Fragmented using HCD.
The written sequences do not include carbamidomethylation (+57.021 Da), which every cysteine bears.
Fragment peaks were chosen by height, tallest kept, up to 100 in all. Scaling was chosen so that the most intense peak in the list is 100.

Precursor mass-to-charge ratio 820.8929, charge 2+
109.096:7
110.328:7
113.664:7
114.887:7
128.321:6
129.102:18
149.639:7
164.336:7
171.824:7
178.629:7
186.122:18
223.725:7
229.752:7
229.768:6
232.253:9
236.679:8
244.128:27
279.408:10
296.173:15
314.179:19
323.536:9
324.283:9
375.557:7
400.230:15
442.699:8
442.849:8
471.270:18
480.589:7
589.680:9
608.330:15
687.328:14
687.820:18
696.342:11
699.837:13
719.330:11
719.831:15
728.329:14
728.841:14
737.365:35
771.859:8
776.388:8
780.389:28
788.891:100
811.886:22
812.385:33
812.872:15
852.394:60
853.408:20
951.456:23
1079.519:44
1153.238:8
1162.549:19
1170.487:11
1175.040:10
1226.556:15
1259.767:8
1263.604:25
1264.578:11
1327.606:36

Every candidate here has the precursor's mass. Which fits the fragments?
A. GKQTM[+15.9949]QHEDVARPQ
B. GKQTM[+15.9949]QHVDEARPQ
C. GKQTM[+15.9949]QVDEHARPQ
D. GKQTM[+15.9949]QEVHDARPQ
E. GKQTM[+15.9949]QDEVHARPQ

C; GKQTM[+15.9949]QVDEHARPQ. Matching b and y ions: 10 for A, 10 for B, 13 for C, 10 for D and 11 for E.

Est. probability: 0.99
Annotation:
mz,ion
186.122,b2
244.128,y2
296.173,b3-18
314.179,b3
400.230,y3
471.270,y4
608.330,y5
719.330,y12-18(2+)
719.831,y12-17(2+)
728.329,y12(2+)
737.365,y6
788.891,p-64(2+)
811.886,p-18(2+)
812.385,p-17(2+)
852.394,y7
951.456,y8
1079.519,y9
1162.549,y10-64
1226.556,y10
1263.604,y11-64
1327.606,y11